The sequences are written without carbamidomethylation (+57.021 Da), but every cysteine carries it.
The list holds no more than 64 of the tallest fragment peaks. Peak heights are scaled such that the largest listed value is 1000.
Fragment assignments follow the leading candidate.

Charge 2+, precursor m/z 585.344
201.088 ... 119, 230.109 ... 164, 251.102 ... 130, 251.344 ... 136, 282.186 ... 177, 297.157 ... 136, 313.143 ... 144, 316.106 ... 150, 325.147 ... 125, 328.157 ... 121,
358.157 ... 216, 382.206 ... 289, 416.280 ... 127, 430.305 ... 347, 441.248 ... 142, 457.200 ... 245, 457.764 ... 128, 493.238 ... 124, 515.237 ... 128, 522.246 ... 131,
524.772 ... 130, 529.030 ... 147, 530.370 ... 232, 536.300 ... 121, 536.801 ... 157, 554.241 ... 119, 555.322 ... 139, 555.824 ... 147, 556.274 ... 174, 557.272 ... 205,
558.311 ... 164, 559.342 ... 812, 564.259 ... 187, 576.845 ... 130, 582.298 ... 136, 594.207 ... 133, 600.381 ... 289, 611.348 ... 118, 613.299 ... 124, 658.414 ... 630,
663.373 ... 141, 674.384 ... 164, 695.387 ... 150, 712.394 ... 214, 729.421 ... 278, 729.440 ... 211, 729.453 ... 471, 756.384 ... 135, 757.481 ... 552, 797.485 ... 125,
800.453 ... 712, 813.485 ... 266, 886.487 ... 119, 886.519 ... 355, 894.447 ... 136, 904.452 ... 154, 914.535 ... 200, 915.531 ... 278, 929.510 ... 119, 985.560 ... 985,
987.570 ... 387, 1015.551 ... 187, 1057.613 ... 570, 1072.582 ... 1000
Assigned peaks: 430.305 is y4; 559.342 is y5; 658.414 is y6; 729.453 is y7; 914.535 is y9; 457.764 is y9++; 985.560 is y10; 441.248 is b5; 611.348 is b7; 576.845 is precursor-NH3++
Putative peptide: IAAGQAVEAIVK - almost certain, 99%
Molecular formula: C52H92N14O16
Share of listed intensity explained: 26%
Cleavages seen: 6 of 11
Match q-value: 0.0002
Source protein: TATA-binding protein-associated factor 172 (BTAF1, O14981)
Location: 60-71
Neutral mass: 1168.673 Da
Order not shown by the fragments: I1-A2, G4-Q5, A9-K12

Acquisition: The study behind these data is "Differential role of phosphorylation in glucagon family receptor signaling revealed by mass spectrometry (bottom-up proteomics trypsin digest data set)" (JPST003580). Biological source: Homo sapiens. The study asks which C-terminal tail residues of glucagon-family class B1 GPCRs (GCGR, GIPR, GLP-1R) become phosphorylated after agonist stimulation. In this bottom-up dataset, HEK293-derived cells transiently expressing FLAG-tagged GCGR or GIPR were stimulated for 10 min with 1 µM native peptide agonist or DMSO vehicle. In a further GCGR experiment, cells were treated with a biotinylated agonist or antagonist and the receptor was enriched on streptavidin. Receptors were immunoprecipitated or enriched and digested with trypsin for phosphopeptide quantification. Sample conditions: strain: FreeStyle 293-F; material: cells; treatment: vehicle (DMSO); time: 10 min. Proteolysis: trypsin.